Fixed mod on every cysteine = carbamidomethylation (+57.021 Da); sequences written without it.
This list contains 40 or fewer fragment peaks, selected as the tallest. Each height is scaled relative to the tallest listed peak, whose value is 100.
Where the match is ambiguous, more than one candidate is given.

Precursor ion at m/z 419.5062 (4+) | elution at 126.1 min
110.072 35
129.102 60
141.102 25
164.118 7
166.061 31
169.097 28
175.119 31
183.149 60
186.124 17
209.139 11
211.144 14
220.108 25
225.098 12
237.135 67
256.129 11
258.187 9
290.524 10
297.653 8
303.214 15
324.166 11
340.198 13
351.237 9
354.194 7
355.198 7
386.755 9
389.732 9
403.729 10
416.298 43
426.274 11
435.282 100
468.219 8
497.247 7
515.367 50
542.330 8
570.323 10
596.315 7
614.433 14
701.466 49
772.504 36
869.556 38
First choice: VHSSGKPIPASVVLKR, 0.99
Calculated monoisotopic mass: 1673.9941 Da
Mass error: +1.0 ppm
Matched intensity: 80%
Source protein: A-kinase anchor protein 4 (AKAP4, Q5JQC9)
Location: 354-369
Species: Homo sapiens
Observed mass: 1673.996 Da
Identified fragments: 110.072 [imm(H)] | 141.102 [PA-CO internal] | 169.097 [PA internal] | 175.119 [y1] | 183.149 [PI-CO internal] | 186.124 [GK internal] | 209.139 [a2] | 211.144 [PI internal] | 225.098 [HS internal] | 237.135 [b2] | 256.129 [PAS internal] | 258.187 [y4(2+)] | 290.524 [y8(3+)] | 303.214 [y2] | 324.166 [b3] | 351.237 [y6(2+)] | 355.198 [PASV internal] | 386.755 [y7(2+)] | 403.729 [b8(2+)] | 416.298 [y3] | 426.274 [y8-H2O(2+)] | 435.282 [y8(2+)] | 468.219 [b5] | 515.367 [y4] | 596.315 [b6] | 614.433 [y5] | 701.466 [y6] | 772.504 [y7] | 869.556 [y8]

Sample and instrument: The sample was prepared from Homo sapiens. Sample conditions: material: ejaculated spermatozoa. Digest: trypsin. Dissociation method: HCD.